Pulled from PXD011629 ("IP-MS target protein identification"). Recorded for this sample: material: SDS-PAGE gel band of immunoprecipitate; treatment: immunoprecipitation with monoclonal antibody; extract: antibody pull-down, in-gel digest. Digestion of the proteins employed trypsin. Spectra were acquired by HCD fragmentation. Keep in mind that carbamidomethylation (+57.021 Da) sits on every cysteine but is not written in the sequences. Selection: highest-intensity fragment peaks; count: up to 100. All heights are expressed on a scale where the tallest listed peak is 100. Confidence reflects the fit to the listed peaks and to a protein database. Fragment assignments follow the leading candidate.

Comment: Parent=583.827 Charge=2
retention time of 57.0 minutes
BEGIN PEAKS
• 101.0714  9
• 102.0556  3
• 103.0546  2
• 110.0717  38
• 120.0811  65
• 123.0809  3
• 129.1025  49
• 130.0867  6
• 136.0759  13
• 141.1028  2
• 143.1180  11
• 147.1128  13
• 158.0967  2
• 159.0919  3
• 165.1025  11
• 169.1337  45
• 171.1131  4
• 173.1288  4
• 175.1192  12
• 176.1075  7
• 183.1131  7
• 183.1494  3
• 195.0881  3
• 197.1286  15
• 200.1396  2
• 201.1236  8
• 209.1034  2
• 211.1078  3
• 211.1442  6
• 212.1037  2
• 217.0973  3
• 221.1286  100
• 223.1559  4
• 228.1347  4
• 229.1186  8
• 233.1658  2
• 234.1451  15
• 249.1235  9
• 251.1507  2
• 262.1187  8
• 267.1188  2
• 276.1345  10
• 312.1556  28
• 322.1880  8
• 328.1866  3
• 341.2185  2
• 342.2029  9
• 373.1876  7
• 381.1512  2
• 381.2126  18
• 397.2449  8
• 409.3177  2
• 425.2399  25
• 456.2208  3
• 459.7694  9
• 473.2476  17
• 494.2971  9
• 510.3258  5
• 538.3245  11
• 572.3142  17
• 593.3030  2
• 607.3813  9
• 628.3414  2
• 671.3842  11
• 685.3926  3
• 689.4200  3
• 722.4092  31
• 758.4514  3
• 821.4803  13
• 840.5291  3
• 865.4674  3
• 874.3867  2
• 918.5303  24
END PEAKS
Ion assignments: 120.0811: Imm-F, 129.1025: y1-H2O, 130.0867: y1-NH3, 147.1128: y1, 221.1286: a2, 234.1451: y2, 249.1235: b2, 312.1556: int PVD, 328.1866: int VDI, 342.2029: int DIL, 381.2126: y3, 425.2399: int PVDI, 459.7694: y8++, 494.2971: y4, 538.3245: int PVDIL, 607.3813: y5, 685.3926: int PVDILF, 722.4092: y6, 821.4803: y7, 918.5303: y8
Interpretation: TFPVDILFSK (confident)
PTMs: none
Explained intensity: 55%
Backbone bonds with an ion: 8 of 9